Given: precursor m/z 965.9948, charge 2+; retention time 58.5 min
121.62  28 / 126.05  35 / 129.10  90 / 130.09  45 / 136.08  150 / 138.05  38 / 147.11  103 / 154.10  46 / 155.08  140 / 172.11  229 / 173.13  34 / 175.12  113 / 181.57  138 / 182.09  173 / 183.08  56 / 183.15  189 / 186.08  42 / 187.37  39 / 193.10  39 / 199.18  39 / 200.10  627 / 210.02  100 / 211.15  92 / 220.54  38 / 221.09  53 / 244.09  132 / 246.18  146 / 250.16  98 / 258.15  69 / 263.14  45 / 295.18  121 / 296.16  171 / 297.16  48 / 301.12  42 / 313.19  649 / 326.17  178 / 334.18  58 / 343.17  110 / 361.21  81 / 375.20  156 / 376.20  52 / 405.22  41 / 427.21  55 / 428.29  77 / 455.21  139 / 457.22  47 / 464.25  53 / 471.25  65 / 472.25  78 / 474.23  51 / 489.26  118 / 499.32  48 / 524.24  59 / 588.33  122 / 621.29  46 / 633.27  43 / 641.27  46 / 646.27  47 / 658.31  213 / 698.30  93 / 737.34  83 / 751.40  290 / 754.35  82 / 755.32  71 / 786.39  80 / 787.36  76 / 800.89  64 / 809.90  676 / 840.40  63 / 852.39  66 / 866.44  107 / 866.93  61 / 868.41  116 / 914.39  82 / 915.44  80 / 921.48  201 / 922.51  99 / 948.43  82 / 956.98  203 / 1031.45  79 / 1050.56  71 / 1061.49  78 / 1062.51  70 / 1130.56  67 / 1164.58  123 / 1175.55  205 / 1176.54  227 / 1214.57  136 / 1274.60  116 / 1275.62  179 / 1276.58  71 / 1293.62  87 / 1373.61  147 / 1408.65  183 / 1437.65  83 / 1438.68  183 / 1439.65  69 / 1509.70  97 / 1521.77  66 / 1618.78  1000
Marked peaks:
129.10,y1-18
130.09,y1-17
136.08,imm(Y)
147.11,y1
172.11,a2
182.09,b2-18
183.08,b2-17
200.10,b2
244.09,int(EN)
246.18,y2
295.18,b3-18
296.16,b3-17
313.19,b3
326.17,int(PLD)
334.18,int(GIY)
361.21,y3
455.21,int(PLDE)
471.25,y4-18
472.25,y4-17
489.26,y4
588.33,y5
698.30,int(PLDENE)
751.40,y6
800.89,y14-18^2
809.90,y14^2
866.44,y15^2
956.98,precursor-18^2
1050.56,y9
1164.58,y10
1275.62,y11-18
1276.58,y11-17
1293.62,y11
1408.65,y12
1521.77,y13
1618.78,y14
Shortlist:
1. QAIPLDENEGIYVQDVK 99%
Molecular formula: C85H135N21O30; Intensity explained: 55%; Bonds covered: 13 of 16; Protein match: Major vault protein (MVP, Q14764); Protein positions: 378-394; Measured neutral mass: 1929.975 Da

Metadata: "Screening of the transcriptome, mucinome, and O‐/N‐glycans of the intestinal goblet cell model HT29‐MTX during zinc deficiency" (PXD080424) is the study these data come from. Source species: Homo sapiens. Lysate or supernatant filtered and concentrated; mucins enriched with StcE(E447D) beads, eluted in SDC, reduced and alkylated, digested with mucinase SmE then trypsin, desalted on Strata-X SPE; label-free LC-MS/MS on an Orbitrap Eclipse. Peptides were generated by digestion with trypsin. The instrument in this experiment was Orbitrap Eclipse; ions were fragmented by HCD.